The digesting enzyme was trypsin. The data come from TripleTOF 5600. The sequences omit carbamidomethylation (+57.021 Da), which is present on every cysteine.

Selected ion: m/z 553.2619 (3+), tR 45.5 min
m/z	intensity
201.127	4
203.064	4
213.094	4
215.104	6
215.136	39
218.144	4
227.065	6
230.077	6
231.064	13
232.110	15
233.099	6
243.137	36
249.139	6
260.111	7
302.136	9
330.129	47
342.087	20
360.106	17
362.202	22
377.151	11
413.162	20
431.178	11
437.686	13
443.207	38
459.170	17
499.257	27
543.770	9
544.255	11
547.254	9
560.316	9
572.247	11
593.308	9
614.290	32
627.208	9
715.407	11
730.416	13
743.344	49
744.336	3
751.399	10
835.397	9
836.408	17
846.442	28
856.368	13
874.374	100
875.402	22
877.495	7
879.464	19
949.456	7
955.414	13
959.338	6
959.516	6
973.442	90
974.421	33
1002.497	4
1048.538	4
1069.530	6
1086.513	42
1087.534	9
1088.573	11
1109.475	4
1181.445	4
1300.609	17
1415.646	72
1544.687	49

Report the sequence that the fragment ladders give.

Precursor record: m/z 553.2619 | charge 3+ | neutral mass 1656.764 Da.

The y series is read from the C-terminus and starts from water plus a proton (19.018):
y ion 362.202: +343.184 = an open gap
y ion 499.257: +137.055 = H
y ion 614.290: +115.033 = D
y ion 743.344: +129.054 = E
y ion 874.374: +131.030 = M
y ion 973.442: +99.068 = V
y ion 1086.513: +113.071 = L/I
y ion 1300.609: +214.096 = maybe D + V; order not shown
y ion 1415.646: +115.037 = D
y ion 1544.687: +129.041 = E
What is left from the last y ion to MH+: 113.08 = L/I

With a proton (1.007) as the starting point, the b ladder from the N-terminus reads:
b2 243.137: +242.130 = maybe E + L/I, or K + N; order not shown
b ion 572.247: +329.110 = an open gap

Partial sequence: LED(214.096 Da)LVMEDH(343.184 Da). Read L as L or I.

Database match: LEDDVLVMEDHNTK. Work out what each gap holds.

- DV: calculated 214.095, observed 214.096
- NTK: calculated 343.186, observed 343.184
Whole peptide: calculated 1656.767 Da, measured 1656.764.

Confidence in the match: 99%
Fragment assignments:
| m/z | ion |
|---|---|
| 215.10 | internal DV |
| 215.14 | a2 |
| 243.14 | b2 |
| 330.13 | internal DDV |
| 360.11 | internal EDD |
| 362.20 | y3 |
| 437.69 | y7^2+ |
| 459.17 | internal EDDV |
| 499.26 | y4 |
| 543.77 | y9^2+ |
| 547.25 | p-18^3+ |
| 572.25 | b5 |
| 593.31 | y10^2+ |
| 614.29 | y5 |
| 743.34 | y6 |
| 856.37 | y7-18 |
| 874.37 | y7 |
| 955.41 | y8-18 |
| 973.44 | y8 |
| 1086.51 | y9 |
| 1300.61 | y11 |
| 1415.65 | y12 |
| 1544.69 | y13 |